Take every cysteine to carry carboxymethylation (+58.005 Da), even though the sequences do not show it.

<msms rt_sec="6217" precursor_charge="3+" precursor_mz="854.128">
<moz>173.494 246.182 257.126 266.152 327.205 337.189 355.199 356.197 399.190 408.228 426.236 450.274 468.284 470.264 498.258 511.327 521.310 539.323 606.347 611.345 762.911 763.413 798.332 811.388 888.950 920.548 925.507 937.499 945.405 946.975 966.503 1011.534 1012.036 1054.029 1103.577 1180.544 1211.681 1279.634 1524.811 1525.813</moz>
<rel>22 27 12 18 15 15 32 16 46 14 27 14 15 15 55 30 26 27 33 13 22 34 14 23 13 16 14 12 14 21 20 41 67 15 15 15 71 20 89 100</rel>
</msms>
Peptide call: APSVALPTAQ(deam)VPTDPGHFSVLLDVK
Est. probability: 0.85
Competing matches: other (prob. 0.15)
Mods: deamidation on Q10 | Chemical formula: C117H186N28O36 | Intensity explained: 74% | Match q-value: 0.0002 | Measured neutral mass: 2559.362 Da | Order not fixed by the main ion series: A1-V4, P7-Q10, P12-D14, P15-H17, F18-D23, V24-K25
Fragment ions: 246.182 -> y(2) | 327.205 -> a(4) | 337.189 -> b(4)-H2O | 355.199 -> b(4) | 399.190 -> int(PTAQ(deam)) | 408.228 -> b(5)-H2O | 426.236 -> b(5) | 468.284 -> int(PSVAL) | 498.258 -> int(PTAQ(deam)V) | 511.327 -> a(6) | 521.310 -> b(6)-H2O | 539.323 -> b(6) | 606.347 -> y(11)++ | 762.911 -> y(14)++ | 763.413 -> y(14)++ isotope | 920.548 -> y(8) | 937.499 -> b(10) | 1011.534 -> y(19)++ | 1012.036 -> y(19)++ isotope | 1211.681 -> y(11) | 1524.811 -> y(14) | 1525.813 -> y(14) isotope

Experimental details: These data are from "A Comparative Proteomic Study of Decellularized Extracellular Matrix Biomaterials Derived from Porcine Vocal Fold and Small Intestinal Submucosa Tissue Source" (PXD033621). Organism: Sus scrofa. Sample conditions: material: vocal fold; treatment: decellularized. Peptides were produced with trypsin as the protease. Analysis was carried out on Orbitrap Fusion.